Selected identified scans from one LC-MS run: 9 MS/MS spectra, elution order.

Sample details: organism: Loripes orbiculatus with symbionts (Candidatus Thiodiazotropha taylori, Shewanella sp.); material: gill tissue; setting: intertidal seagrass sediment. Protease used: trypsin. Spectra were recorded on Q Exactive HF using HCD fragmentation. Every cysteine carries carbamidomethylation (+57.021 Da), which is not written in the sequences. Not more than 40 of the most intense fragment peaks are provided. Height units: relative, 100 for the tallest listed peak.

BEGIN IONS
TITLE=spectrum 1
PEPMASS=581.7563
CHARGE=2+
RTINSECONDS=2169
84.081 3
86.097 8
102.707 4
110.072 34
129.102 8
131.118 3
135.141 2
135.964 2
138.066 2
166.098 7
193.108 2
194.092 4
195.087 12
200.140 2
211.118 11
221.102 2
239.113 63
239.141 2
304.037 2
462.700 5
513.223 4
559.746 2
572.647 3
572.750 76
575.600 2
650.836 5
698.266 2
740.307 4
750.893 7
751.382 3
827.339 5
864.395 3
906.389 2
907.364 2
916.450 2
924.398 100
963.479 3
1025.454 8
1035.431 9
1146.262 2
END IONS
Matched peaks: 110.072 (H immonium), 211.118 (a2), 221.102 (b2-H2O), 239.113 (b2), 462.700 (y9++), 513.223 (y10++), 572.750 (parent-H2O++), 740.307 (y7), 827.339 (y8), 906.389 (y9-H2O), 907.364 (y9-NH3), 924.398 (y9)
Likeliest peptide: HTPSGGFGSCR - 90%

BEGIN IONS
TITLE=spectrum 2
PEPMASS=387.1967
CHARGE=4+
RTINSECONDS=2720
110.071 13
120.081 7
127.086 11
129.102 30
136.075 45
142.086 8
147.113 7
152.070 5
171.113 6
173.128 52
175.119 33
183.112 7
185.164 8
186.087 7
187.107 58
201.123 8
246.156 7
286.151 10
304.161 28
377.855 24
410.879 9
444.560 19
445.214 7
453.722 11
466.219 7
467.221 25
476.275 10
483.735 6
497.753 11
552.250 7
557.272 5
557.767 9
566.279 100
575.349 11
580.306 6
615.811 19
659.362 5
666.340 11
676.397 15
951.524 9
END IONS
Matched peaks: 110.071 (H immonium), 136.075 (Y immonium), 173.128 (int. VT-CO), 175.119 (y1), 183.112 (int. VT-H2O), 187.107 (a2), 201.123 (int. VT), 286.151 (y2-H2O), 304.161 (y2), 377.855 (y8+++), 410.879 (y9+++), 444.560 (y10+++), 467.221 (y3), 483.735 (b8++), 497.753 (y7++), 552.250 (int. HREE), 557.272 (y8-H2O++), 557.767 (y8-NH3++), 566.279 (y8++), 580.306 (y4), 615.811 (y9++), 666.340 (y10++)
Likeliest peptide: DVTVHREEIYER - 99%

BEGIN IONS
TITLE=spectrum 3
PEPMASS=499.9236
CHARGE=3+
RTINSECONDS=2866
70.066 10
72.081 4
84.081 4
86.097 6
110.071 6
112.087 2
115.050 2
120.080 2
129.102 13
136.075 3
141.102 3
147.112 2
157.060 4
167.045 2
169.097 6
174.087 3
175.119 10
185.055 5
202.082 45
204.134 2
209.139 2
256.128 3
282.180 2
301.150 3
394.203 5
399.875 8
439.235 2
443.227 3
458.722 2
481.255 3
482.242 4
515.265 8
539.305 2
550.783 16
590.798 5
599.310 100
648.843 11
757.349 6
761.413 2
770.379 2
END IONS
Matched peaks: 70.066 (P immonium), 72.081 (V immonium), 86.097 (L/I immonium), 112.087 (R-NH3 immonium), 141.102 (int. PA-CO), 169.097 (int. PA), 174.087 (a2), 175.119 (y1), 185.055 (b2-NH3), 202.082 (b2), 282.180 (int. PAL), 301.150 (b3), 394.203 (y6++), 399.875 (y10+++), 458.722 (y7++), 515.265 (y8++), 539.305 (y4-NH3), 550.783 (y9++), 590.798 (y10-NH3++), 599.310 (y10++), 648.843 (y11++)
Likeliest peptide: SNVPALEACPQRR - 99%

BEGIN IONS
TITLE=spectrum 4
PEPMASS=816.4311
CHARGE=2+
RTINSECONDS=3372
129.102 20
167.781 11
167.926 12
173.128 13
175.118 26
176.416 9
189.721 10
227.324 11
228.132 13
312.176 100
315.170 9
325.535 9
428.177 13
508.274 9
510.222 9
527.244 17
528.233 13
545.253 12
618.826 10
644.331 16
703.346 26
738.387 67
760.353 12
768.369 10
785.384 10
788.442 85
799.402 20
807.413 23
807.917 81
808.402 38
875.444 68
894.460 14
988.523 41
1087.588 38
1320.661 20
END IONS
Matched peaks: 175.118 (y1), 312.176 (y2), 428.177 (b4-H2O), 527.244 (b5-H2O), 528.233 (b5-NH3), 545.253 (b5), 644.331 (b6), 738.387 (y6), 807.413 (parent-H2O++), 807.917 (parent-NH3++), 875.444 (y7), 894.460 (b8), 988.523 (y8), 1087.588 (y9), 1320.661 (b12)
Likeliest peptide: QDTTVVIHPLTDHR - 90%

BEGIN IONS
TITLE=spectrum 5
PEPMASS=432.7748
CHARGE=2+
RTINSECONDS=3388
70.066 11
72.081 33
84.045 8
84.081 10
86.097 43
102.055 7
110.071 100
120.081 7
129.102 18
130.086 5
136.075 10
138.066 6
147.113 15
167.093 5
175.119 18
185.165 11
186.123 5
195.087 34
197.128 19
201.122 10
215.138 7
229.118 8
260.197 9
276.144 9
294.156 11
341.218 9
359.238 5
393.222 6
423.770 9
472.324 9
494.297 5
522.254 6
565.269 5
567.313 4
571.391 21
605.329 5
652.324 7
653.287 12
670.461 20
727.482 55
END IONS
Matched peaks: 72.081 (V immonium), 86.097 (L/I immonium), 110.071 (H immonium), 167.093 (a2), 175.119 (y1), 195.087 (b2), 276.144 (b3-H2O), 294.156 (b3), 359.238 (y3), 393.222 (b4), 423.770 (parent-H2O++), 472.324 (y4), 571.391 (y5), 670.461 (y6), 727.482 (y7)
Likeliest peptide: HGVVIALR - 99%

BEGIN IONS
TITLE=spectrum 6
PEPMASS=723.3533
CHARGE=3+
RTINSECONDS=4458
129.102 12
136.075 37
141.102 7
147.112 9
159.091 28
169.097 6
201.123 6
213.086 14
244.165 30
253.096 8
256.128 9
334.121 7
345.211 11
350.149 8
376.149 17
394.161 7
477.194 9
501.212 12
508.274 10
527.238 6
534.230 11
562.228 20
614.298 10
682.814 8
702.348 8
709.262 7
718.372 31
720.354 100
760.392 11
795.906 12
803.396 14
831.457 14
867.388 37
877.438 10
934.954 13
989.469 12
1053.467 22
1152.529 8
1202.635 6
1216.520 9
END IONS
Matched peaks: 129.102 (y1-H2O), 136.075 (Y immonium), 147.112 (y1), 760.392 (y14++), 795.906 (y15++), 877.438 (y16++), 934.954 (y17++), 1202.635 (y11)
Likeliest peptide: ADIDYATSESHTQYGVIGIK - 90%
Another precursor seems to contribute: ETYWM(ox)PDYTPK [z=2] - 244.165 (y2), 345.211 (y3), 394.161 (b3), 508.274 (y4), 720.354 (y6), 867.388 (y7), 1053.467 (y8)

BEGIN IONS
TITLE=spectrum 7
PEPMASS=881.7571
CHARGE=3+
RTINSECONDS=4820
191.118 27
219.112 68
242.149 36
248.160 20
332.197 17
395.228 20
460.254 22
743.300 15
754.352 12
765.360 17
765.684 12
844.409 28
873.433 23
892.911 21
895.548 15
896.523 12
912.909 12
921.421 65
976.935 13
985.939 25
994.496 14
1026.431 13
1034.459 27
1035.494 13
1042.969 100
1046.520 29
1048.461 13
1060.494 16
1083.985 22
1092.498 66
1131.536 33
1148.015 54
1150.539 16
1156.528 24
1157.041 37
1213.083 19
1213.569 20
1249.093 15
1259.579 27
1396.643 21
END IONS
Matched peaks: 191.118 (a2), 219.112 (b2), 242.149 (int. IQ), 248.160 (y2), 332.197 (b3), 395.228 (y3), 460.254 (b4), 754.352 (y13-NH3++), 844.409 (y7), 892.911 (y15++), 912.909 (y16-NH3++), 921.421 (y16++), 976.935 (y17-H2O++), 985.939 (y17++), 1034.459 (y18-NH3++), 1042.969 (y18++), 1060.494 (y9), 1083.985 (y19-NH3++), 1092.498 (y19++), 1131.536 (y10), 1148.015 (y20-NH3++), 1156.528 (y20++), 1213.083 (y21++), 1259.579 (y11), 1396.643 (y12)
Likeliest peptide: FAIQVNEGPYQHQATDSAYQFTK - 99%

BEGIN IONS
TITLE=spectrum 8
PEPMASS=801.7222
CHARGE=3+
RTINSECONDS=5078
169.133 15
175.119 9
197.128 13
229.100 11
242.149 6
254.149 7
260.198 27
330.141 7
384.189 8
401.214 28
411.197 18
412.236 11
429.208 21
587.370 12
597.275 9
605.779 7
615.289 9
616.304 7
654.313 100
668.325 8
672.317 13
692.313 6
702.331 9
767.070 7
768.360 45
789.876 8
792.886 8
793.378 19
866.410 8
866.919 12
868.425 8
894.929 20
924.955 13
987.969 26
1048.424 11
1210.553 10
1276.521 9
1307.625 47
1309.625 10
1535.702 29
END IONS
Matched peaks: 169.133 (int. PV-CO), 197.128 (int. PV), 229.100 (int. PM), 254.149 (int. GPV), 260.198 (y2), 330.141 (b5), 401.214 (a6), 411.197 (b6-H2O), 429.208 (b6), 597.275 (b7-H2O), 605.779 (y11++), 615.289 (b7), 654.313 (y12++), 672.317 (b8), 692.313 (y6), 768.360 (y14++), 866.410 (y16++), 866.919 (y16++ isotope), 868.425 (b10), 894.929 (y17++), 987.969 (y18++), 1210.553 (y11), 1307.625 (y12), 1535.702 (y14)
Likeliest peptide: AGGSGVWGPVPMPPNAHVSDDDIK - 90%

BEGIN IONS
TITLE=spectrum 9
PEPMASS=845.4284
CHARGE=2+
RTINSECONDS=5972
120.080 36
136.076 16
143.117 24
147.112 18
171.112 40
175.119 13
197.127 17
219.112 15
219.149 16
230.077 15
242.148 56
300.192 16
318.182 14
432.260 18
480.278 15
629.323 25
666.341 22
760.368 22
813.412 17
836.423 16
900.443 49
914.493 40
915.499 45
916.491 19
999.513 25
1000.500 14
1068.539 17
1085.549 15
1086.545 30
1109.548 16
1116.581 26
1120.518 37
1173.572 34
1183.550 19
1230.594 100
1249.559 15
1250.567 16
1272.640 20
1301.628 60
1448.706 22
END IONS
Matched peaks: 120.080 (F immonium), 136.076 (Y immonium), 143.117 (a2), 147.112 (y1), 171.112 (b2), 219.112 (int. AF), 242.148 (b3), 300.192 (y3-NH3), 480.278 (y4), 666.341 (y6), 760.368 (y15++), 813.412 (y7), 836.423 (parent-H2O++), 900.443 (y8), 999.513 (y9), 1068.539 (y10-H2O), 1086.545 (y10), 1173.572 (y11), 1230.594 (y12), 1301.628 (y13), 1448.706 (y14)
Likeliest peptide: GLAFAGSSVSFGEYGLK - 99%